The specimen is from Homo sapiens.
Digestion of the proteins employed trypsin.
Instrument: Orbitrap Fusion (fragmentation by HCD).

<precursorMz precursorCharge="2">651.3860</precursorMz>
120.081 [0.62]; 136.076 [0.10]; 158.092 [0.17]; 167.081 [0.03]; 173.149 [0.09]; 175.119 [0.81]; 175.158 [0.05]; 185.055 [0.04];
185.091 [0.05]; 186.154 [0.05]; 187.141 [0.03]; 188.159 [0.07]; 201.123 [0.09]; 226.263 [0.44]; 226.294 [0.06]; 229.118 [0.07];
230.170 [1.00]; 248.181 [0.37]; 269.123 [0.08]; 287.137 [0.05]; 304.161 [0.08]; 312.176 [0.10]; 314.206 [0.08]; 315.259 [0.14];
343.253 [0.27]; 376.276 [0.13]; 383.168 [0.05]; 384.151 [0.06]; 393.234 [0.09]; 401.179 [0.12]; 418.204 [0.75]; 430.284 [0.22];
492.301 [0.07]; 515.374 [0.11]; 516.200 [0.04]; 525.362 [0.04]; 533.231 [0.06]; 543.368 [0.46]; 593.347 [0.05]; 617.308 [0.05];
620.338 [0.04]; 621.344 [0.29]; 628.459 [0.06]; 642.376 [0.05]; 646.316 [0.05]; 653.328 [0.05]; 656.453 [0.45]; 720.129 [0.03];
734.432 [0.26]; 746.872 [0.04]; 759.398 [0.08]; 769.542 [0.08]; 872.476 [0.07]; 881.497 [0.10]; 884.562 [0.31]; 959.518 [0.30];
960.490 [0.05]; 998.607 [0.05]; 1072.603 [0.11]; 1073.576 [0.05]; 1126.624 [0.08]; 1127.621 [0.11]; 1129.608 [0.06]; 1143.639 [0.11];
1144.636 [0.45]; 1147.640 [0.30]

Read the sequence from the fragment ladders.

The precursor has m/z 651.3860 and charge 2+, which gives a neutral mass of 1300.757 Da.

From a start of water plus a proton (19.018), the y ions read from the C-terminal end:
y1 175.119: +156.101 = R
y2 304.161: +129.042 = E
y3 418.204: +114.043 = N
y4 533.231: +115.027 = D
y5 646.316: +113.085 = L/I
y6 759.398: +113.082 = L/I
y7 872.476: +113.078 = L/I
y8 959.518: +87.042 = S
What is left from the last y ion to MH+: 342.25 = L/I with the terminal +229.16

Beginning at a proton (1.007), read the b ions from the N-terminus:
b1 343.253: +342.246 = L/I with the terminal +229.16
b2 430.284: +87.031 = S
b3 543.368: +113.084 = L/I
b4 656.453: +113.085 = L/I
b5 769.542: +113.089 = L/I
b6 884.562: +115.020 = D
b7 998.607: +114.045 = N
MH+ minus water minus the last b ion: 285.15 = perhaps E + R, or V + W (order unknown)

(+229.16)-LSLLLDNER matches; calculated mass 1300.755 Da. Note that the steps do not separate L from I.

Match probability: 99%
Identified fragments: cleaved tag at 230.17, y1+ at 175.12, y3+ at 418.20, b3+ at 543.37, b4+ at 656.45, b6+ at 884.56, y8+ at 959.52, b1+ at 343.25, b2+ at 430.28, y1-NH3+ at 158.09, a1+ at 315.26, y3-NH3+ at 401.18, a3+ at 515.37, internal SL at 201.12, y2+ at 304.16, b5+ at 769.54, y6+ at 759.40, internal SLL at 314.21, internal LD at 229.12, y7+ at 872.48, y4+ at 533.23, a4+ at 628.46, y2-NH3+ at 287.14, y5+ at 646.32, b7+ at 998.61, prec-H2O++ at 642.38, b3-H2O+ at 525.36, y4-NH3+ at 516.20